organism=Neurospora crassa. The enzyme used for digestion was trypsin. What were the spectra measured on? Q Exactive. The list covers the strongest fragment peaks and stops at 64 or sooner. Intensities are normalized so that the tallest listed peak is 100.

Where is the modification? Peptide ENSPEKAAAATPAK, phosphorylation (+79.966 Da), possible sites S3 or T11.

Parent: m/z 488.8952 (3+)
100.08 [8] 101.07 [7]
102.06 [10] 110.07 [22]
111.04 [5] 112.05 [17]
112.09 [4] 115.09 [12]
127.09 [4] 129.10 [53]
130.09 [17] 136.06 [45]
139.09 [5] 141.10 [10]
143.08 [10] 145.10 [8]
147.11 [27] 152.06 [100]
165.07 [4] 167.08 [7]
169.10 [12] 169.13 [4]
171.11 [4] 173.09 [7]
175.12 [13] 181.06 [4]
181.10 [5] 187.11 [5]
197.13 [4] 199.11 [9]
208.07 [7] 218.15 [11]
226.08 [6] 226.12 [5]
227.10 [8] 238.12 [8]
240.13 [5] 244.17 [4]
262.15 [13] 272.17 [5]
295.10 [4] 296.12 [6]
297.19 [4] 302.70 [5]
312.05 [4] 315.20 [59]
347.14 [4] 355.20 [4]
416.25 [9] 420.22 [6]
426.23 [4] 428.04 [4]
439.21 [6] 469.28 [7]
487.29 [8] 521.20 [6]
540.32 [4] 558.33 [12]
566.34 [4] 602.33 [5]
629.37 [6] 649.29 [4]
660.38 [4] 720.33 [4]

The site is S3, that is, ENS(ph)PEKAAAATPAK. Supporting ion data: y4 at 416.25, y5 at 487.29 and y6 at 558.33. Fit: S3, not T11.

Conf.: 99%
Matched peaks:
a1	102.06
y1-H2O	129.10
y1-NH3	130.09
y1	147.11
y2	218.15
b2-H2O	226.08
y3-H2O	297.19
y3	315.20
PEK internal	355.20
y4	416.25
PEKA internal	426.23
y5-H2O	469.28
y5	487.29
y6-H2O	540.32
y6	558.33
y7	629.37